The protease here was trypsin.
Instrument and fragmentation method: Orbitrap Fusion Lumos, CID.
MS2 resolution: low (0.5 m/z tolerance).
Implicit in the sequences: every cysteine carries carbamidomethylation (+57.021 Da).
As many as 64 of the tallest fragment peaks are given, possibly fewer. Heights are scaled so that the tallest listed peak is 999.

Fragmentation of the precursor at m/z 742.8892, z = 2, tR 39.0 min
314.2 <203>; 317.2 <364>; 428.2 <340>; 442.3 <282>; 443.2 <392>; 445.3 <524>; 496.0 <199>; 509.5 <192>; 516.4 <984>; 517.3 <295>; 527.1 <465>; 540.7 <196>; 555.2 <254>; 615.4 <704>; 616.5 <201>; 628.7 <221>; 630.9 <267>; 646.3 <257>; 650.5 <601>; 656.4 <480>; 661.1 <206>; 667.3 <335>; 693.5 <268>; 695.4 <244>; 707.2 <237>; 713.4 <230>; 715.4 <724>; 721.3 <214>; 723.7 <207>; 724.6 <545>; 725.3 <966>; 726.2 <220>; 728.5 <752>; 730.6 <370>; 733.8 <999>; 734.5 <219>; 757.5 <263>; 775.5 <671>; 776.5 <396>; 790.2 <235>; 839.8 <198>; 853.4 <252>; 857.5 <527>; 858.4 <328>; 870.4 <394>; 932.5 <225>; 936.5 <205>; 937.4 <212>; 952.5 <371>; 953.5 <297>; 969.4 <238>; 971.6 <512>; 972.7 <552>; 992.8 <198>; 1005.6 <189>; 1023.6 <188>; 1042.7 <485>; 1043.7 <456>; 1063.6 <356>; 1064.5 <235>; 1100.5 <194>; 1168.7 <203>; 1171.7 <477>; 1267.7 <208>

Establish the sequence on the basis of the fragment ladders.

The precursor is at m/z 742.8892, its charge is 2+, and its neutral mass is 1483.764 Da.

y series (read from the C-terminus; start 19.018, water plus a proton):
y 317.2: +298.2 = a gap that this step does not resolve
y 445.3: +128.1 = K/Q
y 516.4: +71.1 = A
y 615.4: +99.0 = V
y 728.5: +113.1 = L/I
y 857.5: +129.0 = E
y 971.6: +114.1 = N
y 1042.7: +71.1 = A
y 1171.7: +129.0 = E
Difference between MH+ and the last y ion: 313.1 = a gap that this step does not resolve

With a proton (1.007) as the starting point, the b ladder from the N-terminus reads:
b 314.2: +313.2 = a gap that this step does not resolve
b 443.2: +129.0 = E
b 757.5: +314.3 = a gap consistent with K/Q + W
b 870.4: +112.9 = L/I
b 969.4: +99.0 = V
b 1168.7: +199.3 = a gap consistent with A + K/Q
b 1267.7: +99.0 = V
Spacing between the final b ion and MH+ minus water: 199.1 = a gap consistent with A + K/Q

Combined: [gap 313.2]EANELVA(K/Q)V[gap 199.1]. These steps give only the mass of each gap. L is written for L/I.

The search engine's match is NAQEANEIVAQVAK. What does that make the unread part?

The gap of 313.2 is NAQ, calculated 313.139.
The gap of 199.1 is AK, calculated 199.132.
The whole peptide comes to 1483.763 Da, against 1483.764 measured.

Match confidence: very high, 99%
Identified fragments:
733.8: p-18^2+
516.4: y5
728.5: y7
615.4: y6
650.5: y12^2+
857.5: y8
445.3: y4
971.6: y9
1042.7: y10
1171.7: y11
870.4: b8
443.2: b4
317.2: y3
858.4: y8 isotope
517.3: y5 isotope
757.5: b7
853.4: b8-17
969.4: b9
1267.7: b12
314.2: b3
1168.7: b11
616.5: y6 isotope
1023.6: b10-17